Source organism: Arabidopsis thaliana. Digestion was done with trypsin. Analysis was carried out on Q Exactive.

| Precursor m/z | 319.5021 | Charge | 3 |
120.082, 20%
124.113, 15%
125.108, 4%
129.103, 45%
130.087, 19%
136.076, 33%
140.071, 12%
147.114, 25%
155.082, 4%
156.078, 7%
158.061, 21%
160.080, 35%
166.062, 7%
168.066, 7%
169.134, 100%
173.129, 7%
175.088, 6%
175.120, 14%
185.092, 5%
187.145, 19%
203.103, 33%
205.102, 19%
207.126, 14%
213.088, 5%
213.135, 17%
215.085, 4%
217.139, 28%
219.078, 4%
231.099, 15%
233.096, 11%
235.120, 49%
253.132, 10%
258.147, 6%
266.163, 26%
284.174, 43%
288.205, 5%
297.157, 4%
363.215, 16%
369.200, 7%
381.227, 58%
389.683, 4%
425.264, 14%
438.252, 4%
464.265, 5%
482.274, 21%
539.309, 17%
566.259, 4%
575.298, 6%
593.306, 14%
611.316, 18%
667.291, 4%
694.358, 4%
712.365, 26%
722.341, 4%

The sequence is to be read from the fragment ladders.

Precursor: m/z 319.5021; charge: 3+; neutral mass: 955.484 Da.

y ladder (C-terminus first), start = water + proton (19.018):
y1 147.114: +128.096 = K
y2 284.174: +137.060 = H
y3 381.227: +97.053 = P
y4 482.274: +101.047 = T
y5 611.316: +129.042 = E
y6 712.365: +101.049 = T
Delta mass, final y ion to intact peptide (MH+): 244.13 = maybe F + P, or L/I + M; order not shown

Sequence with mass gaps: [gap 244.13]TETPHK.

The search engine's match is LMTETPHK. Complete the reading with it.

The gap of 244.13 is LM, calculated 244.125.
Peptide mass: 955.480 Da (calculated).

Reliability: 99%
Fragment matches:
ion	m/z
y1-H2O	129.103
y1-NH3	130.087
y1	147.114
a2	217.139
y2-H2O	266.163
y2	284.174
y5-H2O²⁺	297.157
y3-H2O	363.215
y3	381.227
y4-H2O	464.265
y4	482.274
y5-H2O	593.306
y5	611.316
y6-H2O	694.358
y6	712.365